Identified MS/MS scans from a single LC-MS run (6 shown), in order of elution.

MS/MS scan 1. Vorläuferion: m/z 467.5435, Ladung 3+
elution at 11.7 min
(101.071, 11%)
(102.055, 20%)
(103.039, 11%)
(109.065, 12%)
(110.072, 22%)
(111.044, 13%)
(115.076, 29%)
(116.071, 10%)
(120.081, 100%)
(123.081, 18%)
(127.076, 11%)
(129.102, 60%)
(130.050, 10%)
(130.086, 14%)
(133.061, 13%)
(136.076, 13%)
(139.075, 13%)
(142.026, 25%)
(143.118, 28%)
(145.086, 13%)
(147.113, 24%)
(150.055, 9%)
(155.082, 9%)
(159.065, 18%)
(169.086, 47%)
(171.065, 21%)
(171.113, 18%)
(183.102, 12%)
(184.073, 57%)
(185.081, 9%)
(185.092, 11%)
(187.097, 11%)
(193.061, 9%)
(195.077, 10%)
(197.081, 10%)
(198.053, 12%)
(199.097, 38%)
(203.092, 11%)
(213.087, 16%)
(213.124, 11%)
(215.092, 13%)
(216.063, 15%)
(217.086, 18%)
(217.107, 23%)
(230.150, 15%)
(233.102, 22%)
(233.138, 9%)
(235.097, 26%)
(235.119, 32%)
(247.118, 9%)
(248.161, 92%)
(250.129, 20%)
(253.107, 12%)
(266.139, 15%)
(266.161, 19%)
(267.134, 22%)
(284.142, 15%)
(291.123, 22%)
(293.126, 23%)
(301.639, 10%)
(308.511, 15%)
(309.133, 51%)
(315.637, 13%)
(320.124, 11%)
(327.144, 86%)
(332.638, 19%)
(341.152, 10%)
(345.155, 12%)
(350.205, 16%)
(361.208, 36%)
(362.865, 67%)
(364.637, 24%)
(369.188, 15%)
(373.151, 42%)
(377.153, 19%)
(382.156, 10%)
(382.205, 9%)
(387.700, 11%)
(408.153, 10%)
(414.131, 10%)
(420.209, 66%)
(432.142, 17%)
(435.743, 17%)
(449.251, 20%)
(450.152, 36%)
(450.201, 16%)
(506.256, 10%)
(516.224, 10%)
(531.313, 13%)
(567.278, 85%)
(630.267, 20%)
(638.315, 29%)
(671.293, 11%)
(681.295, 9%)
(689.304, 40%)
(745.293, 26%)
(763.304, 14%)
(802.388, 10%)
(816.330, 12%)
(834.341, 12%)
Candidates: {"ETRM[Oxidation]NDAFGDTK": 0.90}
Elemental formula: C56H89N17O23S | Neutral mass: 1399.609 Da
Ion assignments:
102.055,a(1)
116.071,y(2)-NH3++
120.081,imm. F
129.102,y(1)-H2O
130.086,y(1)-NH3
147.113,y(1)
213.087,b(2)-H2O
230.150,y(2)-H2O
248.161,y(2)
284.142,y(5)++
315.637,b(5)-H2O++
320.124,internal FGD
369.188,b(3)-H2O
373.151,b(6)-H2O++
382.156,b(6)++
420.209,y(4)
516.224,b(4)-H2O
567.278,y(5)
630.267,b(5)-H2O
638.315,y(6)
745.293,b(6)-H2O
763.304,b(6)
816.330,b(7)-H2O
834.341,b(7)

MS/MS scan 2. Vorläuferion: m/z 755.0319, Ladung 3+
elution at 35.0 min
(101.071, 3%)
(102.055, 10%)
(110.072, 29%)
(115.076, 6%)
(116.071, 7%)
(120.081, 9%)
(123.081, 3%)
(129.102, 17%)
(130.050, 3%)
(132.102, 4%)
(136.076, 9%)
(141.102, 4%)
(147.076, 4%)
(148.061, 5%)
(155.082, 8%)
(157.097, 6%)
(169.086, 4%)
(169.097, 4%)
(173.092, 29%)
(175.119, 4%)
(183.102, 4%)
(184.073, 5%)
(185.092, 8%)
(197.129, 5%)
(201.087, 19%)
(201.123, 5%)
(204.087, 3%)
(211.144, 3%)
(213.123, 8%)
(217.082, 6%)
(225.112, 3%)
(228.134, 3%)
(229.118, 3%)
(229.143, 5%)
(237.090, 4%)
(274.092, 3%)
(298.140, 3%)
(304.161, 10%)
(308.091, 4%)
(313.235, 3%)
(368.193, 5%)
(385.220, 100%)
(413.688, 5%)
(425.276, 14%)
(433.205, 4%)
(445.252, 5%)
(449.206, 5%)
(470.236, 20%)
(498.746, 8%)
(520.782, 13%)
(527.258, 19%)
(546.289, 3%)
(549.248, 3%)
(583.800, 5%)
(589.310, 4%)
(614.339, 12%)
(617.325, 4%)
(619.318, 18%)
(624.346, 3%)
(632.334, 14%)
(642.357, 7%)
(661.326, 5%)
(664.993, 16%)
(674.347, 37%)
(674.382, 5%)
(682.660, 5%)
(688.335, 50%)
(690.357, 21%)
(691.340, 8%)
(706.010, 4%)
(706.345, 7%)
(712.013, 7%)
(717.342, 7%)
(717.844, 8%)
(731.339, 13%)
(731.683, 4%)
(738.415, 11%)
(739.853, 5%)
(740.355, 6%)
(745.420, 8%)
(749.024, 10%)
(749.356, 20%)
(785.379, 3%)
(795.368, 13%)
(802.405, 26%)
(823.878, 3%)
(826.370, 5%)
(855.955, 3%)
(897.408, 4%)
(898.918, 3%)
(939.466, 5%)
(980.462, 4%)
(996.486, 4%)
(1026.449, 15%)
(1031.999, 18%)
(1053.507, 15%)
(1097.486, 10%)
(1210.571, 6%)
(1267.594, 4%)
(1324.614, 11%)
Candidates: {"AEPAERGAEDALGGHQGALERE": 0.98}
Elemental formula: C92H147N31O36 | Neutral mass: 2262.074 Da
Ion assignments:
101.071,imm. Q
102.055,imm. E
110.072,imm. H
130.050,y(1)-H2O
141.102,internal PA-CO
148.061,y(1)
169.097,internal PA
173.092,a(2)
201.087,b(2)
228.134,internal LGG
298.140,b(3)
304.161,y(2)
433.205,y(3)
470.236,y(8)++
498.746,y(9)++
527.258,y(10)++
546.289,y(4)
549.248,b(11)++
583.800,y(11)++
617.325,y(5)
619.318,y(12)++
674.347,y(6)
688.335,y(20)+++
731.339,b(15)++
749.024,parent-H2O+++
749.356,parent-NH3+++
785.379,y(7)-NH3
795.368,b(16)++
802.405,y(7)
823.878,b(17)++
939.466,y(8)
980.462,b(20)++
996.486,y(9)
1026.449,b(10)
1031.999,y(20)++
1053.507,y(10)
1097.486,b(11)
1210.571,b(12)
1267.594,b(13)
1324.614,b(14)

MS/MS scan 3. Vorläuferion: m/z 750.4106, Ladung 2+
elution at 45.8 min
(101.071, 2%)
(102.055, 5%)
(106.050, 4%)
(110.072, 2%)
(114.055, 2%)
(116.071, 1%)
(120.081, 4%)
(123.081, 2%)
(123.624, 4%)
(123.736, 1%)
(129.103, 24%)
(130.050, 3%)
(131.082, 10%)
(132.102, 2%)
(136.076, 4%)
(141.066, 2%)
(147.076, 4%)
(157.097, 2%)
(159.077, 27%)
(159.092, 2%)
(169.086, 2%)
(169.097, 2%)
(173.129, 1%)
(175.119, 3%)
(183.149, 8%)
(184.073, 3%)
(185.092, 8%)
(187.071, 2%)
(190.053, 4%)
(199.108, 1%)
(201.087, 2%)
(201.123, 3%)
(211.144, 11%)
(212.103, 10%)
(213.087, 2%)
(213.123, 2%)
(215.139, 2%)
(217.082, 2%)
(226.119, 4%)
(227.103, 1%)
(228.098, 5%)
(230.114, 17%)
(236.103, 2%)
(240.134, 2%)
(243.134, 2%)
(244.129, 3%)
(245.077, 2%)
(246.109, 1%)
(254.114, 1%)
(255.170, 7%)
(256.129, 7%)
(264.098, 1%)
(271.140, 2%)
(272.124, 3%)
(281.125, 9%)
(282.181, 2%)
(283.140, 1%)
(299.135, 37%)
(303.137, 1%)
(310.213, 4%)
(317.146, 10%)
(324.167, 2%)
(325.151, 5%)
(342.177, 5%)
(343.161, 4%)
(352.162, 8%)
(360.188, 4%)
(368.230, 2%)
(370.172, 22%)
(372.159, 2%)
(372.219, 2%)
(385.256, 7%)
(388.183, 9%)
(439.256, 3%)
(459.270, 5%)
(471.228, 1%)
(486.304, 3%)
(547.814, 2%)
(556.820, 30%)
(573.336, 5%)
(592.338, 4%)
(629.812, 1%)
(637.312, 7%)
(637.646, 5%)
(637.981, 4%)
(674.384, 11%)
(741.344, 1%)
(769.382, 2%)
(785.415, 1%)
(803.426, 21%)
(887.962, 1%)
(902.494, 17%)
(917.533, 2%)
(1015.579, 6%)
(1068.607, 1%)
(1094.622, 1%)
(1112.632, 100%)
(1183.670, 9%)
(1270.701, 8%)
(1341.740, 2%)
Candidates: {"SAASAPLVETSTPLR": 0.99}
Elemental formula: C64H110N18O23 | Neutral mass: 1498.807 Da
Ion assignments:
102.055,imm. E
131.082,a(2)
141.066,b(2)-H2O
159.077,b(2)
169.097,internal AP
175.119,y(1)
183.149,internal PL-CO
199.108,internal TP
211.144,internal PL
212.103,b(3)-H2O
230.114,b(3)
256.129,internal SAP
282.181,internal APL
299.135,b(4)-H2O
310.213,internal PLV
317.146,b(4)
360.188,a(5)
368.230,y(3)-NH3
370.172,b(5)-H2O
385.256,y(3)
388.183,b(5)
439.256,internal PLVE
486.304,y(4)
547.814,y(10)-H2O++
556.820,y(10)++
573.336,y(5)
592.338,y(11)++
674.384,y(6)
785.415,y(7)-H2O
803.426,y(7)
902.494,y(8)
1015.579,y(9)
1094.622,y(10)-H2O
1112.632,y(10)
1183.670,y(11)
1270.701,y(12)
1341.740,y(13)

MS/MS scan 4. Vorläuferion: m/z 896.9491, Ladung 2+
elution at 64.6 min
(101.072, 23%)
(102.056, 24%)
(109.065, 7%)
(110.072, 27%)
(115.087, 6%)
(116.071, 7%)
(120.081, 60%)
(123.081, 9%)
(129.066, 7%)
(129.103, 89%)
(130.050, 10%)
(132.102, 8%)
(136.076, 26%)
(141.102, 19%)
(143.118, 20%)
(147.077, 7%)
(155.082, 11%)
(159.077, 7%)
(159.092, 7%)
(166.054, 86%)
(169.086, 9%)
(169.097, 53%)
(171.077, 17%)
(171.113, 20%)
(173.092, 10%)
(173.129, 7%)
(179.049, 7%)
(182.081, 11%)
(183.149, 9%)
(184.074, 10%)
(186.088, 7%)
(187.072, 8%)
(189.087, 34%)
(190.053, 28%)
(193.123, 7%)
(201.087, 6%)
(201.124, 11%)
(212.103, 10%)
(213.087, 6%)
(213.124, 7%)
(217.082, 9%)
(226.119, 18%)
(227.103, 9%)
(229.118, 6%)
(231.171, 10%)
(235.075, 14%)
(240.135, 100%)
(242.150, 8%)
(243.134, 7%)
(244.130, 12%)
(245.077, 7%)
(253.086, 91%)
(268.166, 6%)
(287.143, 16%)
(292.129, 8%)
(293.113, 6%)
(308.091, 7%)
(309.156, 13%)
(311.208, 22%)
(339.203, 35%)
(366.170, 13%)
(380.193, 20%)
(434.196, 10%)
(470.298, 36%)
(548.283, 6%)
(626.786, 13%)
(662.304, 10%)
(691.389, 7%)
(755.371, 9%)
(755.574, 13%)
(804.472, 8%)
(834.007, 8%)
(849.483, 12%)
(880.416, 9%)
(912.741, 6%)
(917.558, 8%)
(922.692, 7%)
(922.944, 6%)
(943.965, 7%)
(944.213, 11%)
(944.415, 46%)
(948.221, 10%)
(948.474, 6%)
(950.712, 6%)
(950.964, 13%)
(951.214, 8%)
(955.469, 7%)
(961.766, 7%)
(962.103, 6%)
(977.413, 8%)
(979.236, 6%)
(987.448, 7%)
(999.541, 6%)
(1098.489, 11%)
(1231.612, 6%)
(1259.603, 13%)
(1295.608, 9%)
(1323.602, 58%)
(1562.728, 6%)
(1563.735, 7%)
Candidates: {"[Acetyl]-M[Oxidation]ESGPRVEPGPGAPAAVL": 0.90}
Elemental formula: C77H125N21O26S | Neutral mass: 1791.884 Da
Ion assignments:
102.056,imm. E
132.102,y(1)
190.053,b(1)
231.171,y(2)
470.298,y(5)
626.786,b(12)++
662.304,b(13)++
849.483,y(10)
880.416,b(8)-CH4SO
944.415,b(8)
1098.489,b(10)
1259.603,b(13)-CH4SO
1295.608,a(13)
1323.602,b(13)
1562.728,b(16)
1563.735,b(16) isotope

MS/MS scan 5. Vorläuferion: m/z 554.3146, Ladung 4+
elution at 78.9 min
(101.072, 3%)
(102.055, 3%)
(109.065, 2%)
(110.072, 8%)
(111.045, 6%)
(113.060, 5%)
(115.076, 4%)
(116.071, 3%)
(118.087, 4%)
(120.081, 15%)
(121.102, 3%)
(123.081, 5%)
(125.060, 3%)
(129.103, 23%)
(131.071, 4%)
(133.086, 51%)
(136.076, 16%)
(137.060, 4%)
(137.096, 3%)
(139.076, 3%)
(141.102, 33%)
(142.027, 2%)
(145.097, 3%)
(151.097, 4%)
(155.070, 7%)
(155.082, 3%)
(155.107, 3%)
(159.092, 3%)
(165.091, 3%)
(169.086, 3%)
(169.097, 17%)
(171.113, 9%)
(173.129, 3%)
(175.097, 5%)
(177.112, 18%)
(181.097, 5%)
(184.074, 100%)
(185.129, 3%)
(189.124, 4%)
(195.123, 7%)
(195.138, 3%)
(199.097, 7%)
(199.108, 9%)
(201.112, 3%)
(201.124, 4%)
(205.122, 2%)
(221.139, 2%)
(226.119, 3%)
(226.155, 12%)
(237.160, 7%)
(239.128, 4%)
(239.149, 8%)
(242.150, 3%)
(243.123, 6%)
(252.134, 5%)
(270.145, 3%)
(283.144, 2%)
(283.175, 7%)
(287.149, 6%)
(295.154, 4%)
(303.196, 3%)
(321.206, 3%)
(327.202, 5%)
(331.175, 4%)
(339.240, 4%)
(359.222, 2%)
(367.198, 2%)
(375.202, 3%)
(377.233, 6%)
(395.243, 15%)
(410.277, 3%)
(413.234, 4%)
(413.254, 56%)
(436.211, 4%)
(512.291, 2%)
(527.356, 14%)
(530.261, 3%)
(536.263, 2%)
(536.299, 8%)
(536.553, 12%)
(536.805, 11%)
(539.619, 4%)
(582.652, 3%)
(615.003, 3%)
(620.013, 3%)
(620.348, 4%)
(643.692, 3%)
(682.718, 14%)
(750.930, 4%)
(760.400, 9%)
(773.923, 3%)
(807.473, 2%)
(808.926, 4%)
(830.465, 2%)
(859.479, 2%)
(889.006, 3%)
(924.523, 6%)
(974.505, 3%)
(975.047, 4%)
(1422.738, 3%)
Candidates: {"APPTAYIDFARQKLDPKIAV": 0.90}
Elemental formula: C103H164N26O28 | Neutral mass: 2213.229 Da
Ion assignments:
101.072,imm. Q
118.087,y(1)
120.081,imm. F
136.076,imm. Y
141.102,a(2)
169.097,b(2)
171.113,y(2)-H2O
189.124,y(2)
367.198,b(4)
512.291,y(18)++++
527.356,y(5)
536.553,y(19)++++
536.805,y(19)++++ isotope
682.718,y(18)+++
750.930,y(13)++
807.473,y(14)++
889.006,y(15)++
924.523,y(16)++
975.047,y(17)++

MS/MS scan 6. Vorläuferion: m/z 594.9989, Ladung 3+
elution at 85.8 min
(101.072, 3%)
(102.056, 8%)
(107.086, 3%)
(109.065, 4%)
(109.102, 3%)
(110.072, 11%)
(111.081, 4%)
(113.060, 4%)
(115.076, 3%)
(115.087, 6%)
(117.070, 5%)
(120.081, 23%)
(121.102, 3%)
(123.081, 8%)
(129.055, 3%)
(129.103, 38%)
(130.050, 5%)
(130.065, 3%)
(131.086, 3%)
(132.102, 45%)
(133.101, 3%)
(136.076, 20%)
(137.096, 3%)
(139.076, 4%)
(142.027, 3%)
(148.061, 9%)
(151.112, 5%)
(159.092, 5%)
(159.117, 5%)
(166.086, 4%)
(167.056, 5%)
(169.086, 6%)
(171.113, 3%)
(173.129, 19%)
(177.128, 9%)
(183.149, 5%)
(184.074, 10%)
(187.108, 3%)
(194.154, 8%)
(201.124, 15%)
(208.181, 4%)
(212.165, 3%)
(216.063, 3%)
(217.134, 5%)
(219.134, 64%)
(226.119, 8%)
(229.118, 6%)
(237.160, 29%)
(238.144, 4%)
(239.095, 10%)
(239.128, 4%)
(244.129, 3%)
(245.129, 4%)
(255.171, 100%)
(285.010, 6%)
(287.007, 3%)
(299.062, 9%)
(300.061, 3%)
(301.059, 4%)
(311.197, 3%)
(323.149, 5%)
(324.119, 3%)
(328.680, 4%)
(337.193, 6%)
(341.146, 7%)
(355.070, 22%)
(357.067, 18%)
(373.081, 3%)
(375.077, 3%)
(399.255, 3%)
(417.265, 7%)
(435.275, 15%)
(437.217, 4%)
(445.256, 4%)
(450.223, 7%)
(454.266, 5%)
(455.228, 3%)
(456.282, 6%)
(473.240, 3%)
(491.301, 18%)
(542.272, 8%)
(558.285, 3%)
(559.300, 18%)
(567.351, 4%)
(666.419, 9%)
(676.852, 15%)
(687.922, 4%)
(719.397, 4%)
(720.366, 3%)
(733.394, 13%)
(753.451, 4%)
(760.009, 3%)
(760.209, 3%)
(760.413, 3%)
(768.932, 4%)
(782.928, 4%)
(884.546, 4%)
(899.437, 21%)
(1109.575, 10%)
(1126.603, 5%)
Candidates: {"PPHLNPQDPLKDLVSL": 0.99}
Elemental formula: C81H131N21O24 | Neutral mass: 1781.975 Da
Ion assignments:
101.072,imm. Q
110.072,imm. H
132.102,y(1)
201.124,y(2)-H2O
219.134,y(2)
328.680,b(6)++
341.146,internal PQD
445.256,b(4)
450.223,b(8)++
454.266,internal DPLK
456.282,internal KDLV
542.272,b(5)-NH3
559.300,b(5)
567.351,internal PLKDL
666.419,internal PLKDLV
676.852,b(12)++
733.394,b(13)++
782.928,b(14)++
884.546,y(8)
899.437,b(8)
1109.575,b(10)

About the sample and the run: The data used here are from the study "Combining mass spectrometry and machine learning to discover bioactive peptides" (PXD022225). Sample: Mus musculus. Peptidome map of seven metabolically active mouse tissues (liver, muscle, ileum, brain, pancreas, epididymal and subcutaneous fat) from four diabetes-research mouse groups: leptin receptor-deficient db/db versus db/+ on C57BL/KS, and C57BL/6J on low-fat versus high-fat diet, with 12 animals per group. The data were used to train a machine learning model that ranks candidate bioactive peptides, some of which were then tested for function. Digestion: none; peptides measured without protease treatment. Spectra were acquired by HCD fragmentation.